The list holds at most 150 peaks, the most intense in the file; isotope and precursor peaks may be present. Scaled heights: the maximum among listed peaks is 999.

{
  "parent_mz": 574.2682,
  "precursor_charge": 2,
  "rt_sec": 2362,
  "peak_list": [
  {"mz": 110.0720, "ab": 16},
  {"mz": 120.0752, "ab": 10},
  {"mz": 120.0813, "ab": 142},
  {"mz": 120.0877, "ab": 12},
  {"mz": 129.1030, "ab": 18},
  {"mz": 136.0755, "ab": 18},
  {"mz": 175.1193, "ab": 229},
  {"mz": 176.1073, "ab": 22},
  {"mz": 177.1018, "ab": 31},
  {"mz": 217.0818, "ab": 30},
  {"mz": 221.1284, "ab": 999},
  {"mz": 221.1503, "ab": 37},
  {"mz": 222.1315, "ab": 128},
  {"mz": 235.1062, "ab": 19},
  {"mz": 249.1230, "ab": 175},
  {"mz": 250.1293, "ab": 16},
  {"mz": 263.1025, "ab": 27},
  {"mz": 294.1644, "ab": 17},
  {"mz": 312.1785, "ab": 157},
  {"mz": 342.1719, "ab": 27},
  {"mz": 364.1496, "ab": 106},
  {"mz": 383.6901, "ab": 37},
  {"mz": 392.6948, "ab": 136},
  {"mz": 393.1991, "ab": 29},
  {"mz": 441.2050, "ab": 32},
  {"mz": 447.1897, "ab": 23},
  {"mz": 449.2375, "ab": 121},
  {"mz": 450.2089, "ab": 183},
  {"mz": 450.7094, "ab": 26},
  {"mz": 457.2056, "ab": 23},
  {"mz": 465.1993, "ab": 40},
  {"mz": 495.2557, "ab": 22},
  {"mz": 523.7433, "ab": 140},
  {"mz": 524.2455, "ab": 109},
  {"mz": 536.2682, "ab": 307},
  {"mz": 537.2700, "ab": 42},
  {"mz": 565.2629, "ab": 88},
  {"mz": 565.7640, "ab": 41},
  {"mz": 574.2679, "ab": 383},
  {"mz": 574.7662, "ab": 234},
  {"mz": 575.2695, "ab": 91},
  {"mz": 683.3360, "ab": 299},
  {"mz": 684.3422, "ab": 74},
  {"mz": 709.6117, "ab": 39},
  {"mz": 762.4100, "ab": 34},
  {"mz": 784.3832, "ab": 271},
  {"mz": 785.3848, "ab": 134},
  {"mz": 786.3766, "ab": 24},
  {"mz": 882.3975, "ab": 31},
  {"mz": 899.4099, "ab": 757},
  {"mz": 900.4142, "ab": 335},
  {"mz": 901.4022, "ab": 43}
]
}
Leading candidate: TFDTFSHHR (confidence 99%)
Mods: none; Precursor error: +1.0 ppm; Organism: Homo sapiens; Measured neutral mass: 1146.522 Da; Residues the ladder does not order: none
Fragment assignments: a2 at 221.1284, y7 at 899.4099, parent^2+ at 574.2679, y7 isotope at 900.4142, y4 at 536.2682, y5 at 683.3360, y6 at 784.3832, parent^2+ isotope at 574.7662, y1 at 175.1193, y7^2+ at 450.2089, b2 at 249.1230, y2 at 312.1785, imm. F at 120.0813, y8^2+ at 523.7433, y6^2+ at 392.6948, y6 isotope at 785.3848, a2 isotope at 222.1315, y3 at 449.2375, y8^2+ isotope at 524.2455, b3 at 364.1496, parent^2+ 2nd isotope at 575.2695, parent-H2O^2+ at 565.2629, y5 isotope at 684.3422, y4 isotope at 537.2700, parent-H2O^2+ isotope at 565.7640, b4 at 465.1993, y6-H2O^2+ at 383.6901, y7-H2O^2+ at 441.2050, internal-DT at 217.0818, y6^2+ isotope at 393.1991, internal-FD at 263.1025, y5^2+ at 342.1719, y7^2+ isotope at 450.7094, b4-H2O at 447.1897, internal-FS at 235.1062, y2-H2O at 294.1644, imm. H at 110.0720, b2 isotope at 250.1293

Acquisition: Sample: Homo sapiens. How were the ions fragmented? By HCD.